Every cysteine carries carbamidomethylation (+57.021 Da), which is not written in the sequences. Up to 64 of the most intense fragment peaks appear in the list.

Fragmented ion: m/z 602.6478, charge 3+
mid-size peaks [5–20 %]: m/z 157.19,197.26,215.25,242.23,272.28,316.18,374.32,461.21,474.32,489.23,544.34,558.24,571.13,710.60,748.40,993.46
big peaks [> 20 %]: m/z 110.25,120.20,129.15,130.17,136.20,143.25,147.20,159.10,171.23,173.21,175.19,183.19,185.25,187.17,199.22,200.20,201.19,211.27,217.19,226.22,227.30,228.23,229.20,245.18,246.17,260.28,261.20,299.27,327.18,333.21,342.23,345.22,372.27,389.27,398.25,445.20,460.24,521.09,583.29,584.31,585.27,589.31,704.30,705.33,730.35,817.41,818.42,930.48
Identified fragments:
147.20 → y1
260.28 → y2
389.27 → y3
460.24 → y4
589.31 → y5
704.30 → y6
817.41 → y7
930.48 → y8
345.22 → b4
173.21 → b4^2
544.34 → b6
748.40 → b8
129.15 → y1-18
327.18 → b4-18
583.29 → b7-18
730.35 → b8-18
120.20 → imm F
705.33 → y6+i
818.42 → y7+i
Plausible peptides:
1. SGTVAQGFQLLDEAELK (99%)
Precursor error: +0.5 ppm
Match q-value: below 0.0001
Measured neutral mass: 1804.922 Da

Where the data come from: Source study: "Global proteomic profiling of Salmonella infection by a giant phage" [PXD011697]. Source species: Salmonella phage SPN3US. The sample: material: cells; medium: M9CA medium with glucose. For digestion, trypsin was used. Note that the instrument was Orbitrap Fusion Lumos. The fragment scans are low resolution (about ±0.5 m/z).